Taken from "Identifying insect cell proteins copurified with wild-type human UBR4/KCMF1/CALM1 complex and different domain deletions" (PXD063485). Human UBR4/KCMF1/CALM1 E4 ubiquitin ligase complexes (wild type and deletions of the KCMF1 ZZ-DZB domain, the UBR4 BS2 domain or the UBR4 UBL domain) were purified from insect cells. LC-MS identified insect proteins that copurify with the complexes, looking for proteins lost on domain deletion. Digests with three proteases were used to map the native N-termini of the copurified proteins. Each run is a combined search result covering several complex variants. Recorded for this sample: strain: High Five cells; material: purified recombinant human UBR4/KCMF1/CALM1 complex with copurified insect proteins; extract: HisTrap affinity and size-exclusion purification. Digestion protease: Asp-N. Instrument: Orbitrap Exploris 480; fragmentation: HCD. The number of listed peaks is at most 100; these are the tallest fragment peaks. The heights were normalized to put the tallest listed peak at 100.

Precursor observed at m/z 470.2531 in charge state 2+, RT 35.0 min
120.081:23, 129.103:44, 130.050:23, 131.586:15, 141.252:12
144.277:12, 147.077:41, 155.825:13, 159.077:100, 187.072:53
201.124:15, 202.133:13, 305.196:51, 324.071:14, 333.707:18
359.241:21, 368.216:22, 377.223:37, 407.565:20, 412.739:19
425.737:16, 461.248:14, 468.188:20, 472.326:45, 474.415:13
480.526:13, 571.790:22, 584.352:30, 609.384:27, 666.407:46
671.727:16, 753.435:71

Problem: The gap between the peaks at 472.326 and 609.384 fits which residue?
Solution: Delta = 137.058; match: histidine (H) (residue mass 137.059).

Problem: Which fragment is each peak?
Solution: [(359.241, "y3 +RLA"), (472.326, "y4 +I"), (609.384, "y5 +H"), (305.196, "y5^2+"), (666.407, "y6 +G"), (333.707, "y6^2+"), (753.435, "y7 +S"), (377.223, "y7^2+"), (412.739, "y8^2+ +A"), (187.072, "b2 +DA"), (468.188, "b5 +SGH"), (368.216, "y7-H2O^2+"), (159.077, "a2"), (461.248, "parent-H2O^2+")]

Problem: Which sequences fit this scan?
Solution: DASGHIRLA
Confidence: 99%

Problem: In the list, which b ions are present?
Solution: b2 and b5.